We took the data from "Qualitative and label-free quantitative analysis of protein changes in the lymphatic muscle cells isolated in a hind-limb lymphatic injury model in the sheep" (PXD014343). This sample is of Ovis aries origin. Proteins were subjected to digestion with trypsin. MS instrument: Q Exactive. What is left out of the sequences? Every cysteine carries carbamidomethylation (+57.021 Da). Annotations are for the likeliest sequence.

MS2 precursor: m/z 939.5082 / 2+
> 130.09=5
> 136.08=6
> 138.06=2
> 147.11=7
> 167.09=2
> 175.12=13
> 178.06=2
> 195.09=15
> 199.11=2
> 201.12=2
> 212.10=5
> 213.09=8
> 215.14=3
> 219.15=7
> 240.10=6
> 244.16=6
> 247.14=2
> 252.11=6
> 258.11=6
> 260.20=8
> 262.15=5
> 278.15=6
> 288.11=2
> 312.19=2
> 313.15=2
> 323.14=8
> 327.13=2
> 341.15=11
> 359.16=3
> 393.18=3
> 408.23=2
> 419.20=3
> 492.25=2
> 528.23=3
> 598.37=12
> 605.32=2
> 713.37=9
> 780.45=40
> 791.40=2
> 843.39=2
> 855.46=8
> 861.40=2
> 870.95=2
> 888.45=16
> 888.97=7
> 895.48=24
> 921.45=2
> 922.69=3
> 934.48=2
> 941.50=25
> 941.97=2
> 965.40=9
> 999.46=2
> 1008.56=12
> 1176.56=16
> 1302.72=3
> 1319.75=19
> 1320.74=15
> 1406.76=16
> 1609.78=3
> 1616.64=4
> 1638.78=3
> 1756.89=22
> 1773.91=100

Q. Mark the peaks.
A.
y1 +R	175.12
y7	780.45
y8 +N[Deamidated]	895.48
y9 +I	1008.56
y12 +PTI	1319.75
b2 +EQ	258.11
b3 +T	359.16
y12-NH3	1302.72
b2-H2O	240.10
b3-H2O	341.15
int(PTI)	312.19

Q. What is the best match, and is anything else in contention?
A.
* EQTLSPTIIN[Deamidated]GLHNIAR: 0.99

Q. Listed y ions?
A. y1, y7, y8, y9 and y12.

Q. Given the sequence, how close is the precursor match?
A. theoretical_mz=939.5076; error=+0.6 ppm.

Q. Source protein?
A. Protein transport protein Sec31A (JEQ12_017562, A0A836D2D5), residues 1201 to 1217; the same sequence is also encoded elsewhere (other genes: 1).